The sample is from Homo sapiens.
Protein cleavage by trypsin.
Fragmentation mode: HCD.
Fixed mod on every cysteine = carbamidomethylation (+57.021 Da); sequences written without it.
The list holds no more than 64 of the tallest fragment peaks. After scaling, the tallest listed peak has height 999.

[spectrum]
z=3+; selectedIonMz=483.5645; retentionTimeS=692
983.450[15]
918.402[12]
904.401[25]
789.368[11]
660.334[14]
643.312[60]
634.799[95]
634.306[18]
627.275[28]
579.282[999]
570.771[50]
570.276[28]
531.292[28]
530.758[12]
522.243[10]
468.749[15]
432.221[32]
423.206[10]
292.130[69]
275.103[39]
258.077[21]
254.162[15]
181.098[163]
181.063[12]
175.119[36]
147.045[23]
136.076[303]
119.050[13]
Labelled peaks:
136.08	immonium Y
175.12	y1
254.16	int(PR)
275.10	b2-NH3
292.13	b2
432.22	y3
522.24	y8-NH3^2
530.76	y8^2
531.29	y4
570.28	y9-H2O^2
570.77	y9-NH3^2
579.28	y9^2
627.28	int(PRDEE)
634.31	y10-H2O^2
634.80	y10-NH3^2
643.31	y10^2
660.33	y5
789.37	y6
904.40	y7
918.40	b7
Putative IDs:
1) YQPRDEEVQER, 99%
Monoisotopic mass: 1447.6692 Da
Mass error: +1.7 ppm
Bond coverage: 9 of 10
Precursor neutral mass: 1447.672 Da